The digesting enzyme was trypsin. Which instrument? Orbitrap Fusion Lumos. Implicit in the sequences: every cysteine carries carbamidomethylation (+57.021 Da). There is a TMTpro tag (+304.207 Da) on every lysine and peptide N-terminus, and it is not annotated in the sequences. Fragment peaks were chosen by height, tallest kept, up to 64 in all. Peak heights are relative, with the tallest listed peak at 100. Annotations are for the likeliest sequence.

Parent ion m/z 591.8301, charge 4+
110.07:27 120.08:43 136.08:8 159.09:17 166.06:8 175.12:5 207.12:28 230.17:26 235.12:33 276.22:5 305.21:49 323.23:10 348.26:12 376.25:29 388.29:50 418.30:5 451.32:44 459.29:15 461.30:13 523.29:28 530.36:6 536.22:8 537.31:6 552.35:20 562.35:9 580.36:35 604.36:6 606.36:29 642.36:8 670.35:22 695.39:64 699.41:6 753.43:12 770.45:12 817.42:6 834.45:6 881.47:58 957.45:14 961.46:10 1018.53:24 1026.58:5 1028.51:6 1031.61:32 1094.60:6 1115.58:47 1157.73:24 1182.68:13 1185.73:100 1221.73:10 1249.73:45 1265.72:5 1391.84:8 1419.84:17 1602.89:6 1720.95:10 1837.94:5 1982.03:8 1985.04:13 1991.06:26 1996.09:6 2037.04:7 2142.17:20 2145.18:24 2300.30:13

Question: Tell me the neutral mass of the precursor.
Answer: Applying (m/z − 1.00728) × 4 yields 2363.291 Da.

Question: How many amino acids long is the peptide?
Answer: A total of 11 residues.

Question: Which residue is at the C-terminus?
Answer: Lysine (K).

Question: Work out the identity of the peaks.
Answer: y1 +K = 451.32; y2 +E = 580.36; y3 +D = 695.39; y4 +W = 881.47; y5 +H = 1018.53; y6 +P = 1115.58; b1 +A = 376.25; b2 +M[+15.9949] = 523.29; b3 +F = 670.35; b4 +F = 817.42; b5 +K = 1249.73; y2-H2O = 562.35; b2-CH4SO = 459.29; b3-CH4SO = 606.36; b4-CH4SO = 753.43; b5-CH4SO = 1185.73; b7-CH4SO = 1419.84; b9-CH4SO = 1720.95; a1 = 348.26; a3 = 642.36; a5 = 1221.73; internal PH-CO = 207.12; internal PH = 235.12; internal KP = 530.36; internal PHWD = 536.22; immonium H = 110.07; immonium F = 120.08; immonium W = 159.09; whole tag = 305.21

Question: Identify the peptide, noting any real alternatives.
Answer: AM[+15.9949]FFKPHWDEK
Probability: 99%